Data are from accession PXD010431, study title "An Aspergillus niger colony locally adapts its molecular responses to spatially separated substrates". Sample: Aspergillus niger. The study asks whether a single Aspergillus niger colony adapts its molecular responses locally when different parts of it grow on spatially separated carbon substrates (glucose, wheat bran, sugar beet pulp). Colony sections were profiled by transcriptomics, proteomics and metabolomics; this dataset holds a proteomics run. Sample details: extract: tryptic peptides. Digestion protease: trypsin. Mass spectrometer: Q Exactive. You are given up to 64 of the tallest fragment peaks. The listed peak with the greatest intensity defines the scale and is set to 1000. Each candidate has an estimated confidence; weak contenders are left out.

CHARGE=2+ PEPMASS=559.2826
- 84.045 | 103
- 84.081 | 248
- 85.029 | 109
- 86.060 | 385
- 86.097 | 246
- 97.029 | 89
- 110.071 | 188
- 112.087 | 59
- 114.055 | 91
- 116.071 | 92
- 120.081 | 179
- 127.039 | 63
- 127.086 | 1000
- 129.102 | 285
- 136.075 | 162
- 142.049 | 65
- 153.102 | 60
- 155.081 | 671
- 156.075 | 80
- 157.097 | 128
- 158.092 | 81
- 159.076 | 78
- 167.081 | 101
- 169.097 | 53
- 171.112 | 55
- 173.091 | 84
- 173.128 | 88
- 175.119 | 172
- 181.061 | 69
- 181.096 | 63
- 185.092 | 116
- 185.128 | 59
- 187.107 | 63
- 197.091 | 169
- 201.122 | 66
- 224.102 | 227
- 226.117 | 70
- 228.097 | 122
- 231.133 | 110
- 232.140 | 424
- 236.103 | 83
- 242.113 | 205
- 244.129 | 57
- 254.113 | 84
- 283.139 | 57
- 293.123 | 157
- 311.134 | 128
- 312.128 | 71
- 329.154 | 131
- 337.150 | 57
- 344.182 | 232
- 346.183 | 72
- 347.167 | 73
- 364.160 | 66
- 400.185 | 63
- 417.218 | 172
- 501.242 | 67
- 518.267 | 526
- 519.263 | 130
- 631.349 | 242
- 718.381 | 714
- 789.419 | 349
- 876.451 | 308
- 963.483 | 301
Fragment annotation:
127.086 a2
718.381 y7
155.081 b2
518.267 y5
232.140 y2
789.419 y8
876.451 y9
963.483 y10
86.097 Imm-L/I
631.349 y6
224.102 b3-H2O
242.113 b3
417.218 y4
175.119 y1
329.154 y3-NH3
157.097 int. PS-CO
311.134 b4-H2O
185.092 int. PS
167.081 int. PS-H2O
173.128 int. SI-CO
173.091 int. TA
158.092 y1-NH3
159.076 int. SA
346.183 y3
501.242 y5-NH3
201.122 int. SI
400.185 b5
112.087 Imm-R-NH3
Rank 1: GPSSASITANGR, 0.99
Modifications: none
Formula: C44H76N16O18
Precursor mass error: -1.5 ppm
Backbone bonds with an ion: 10 of 11
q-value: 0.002
Measured neutral mass: 1116.551 Da
Cleavage: one end was not made by the enzyme
Stretches of unproven order: G1-P2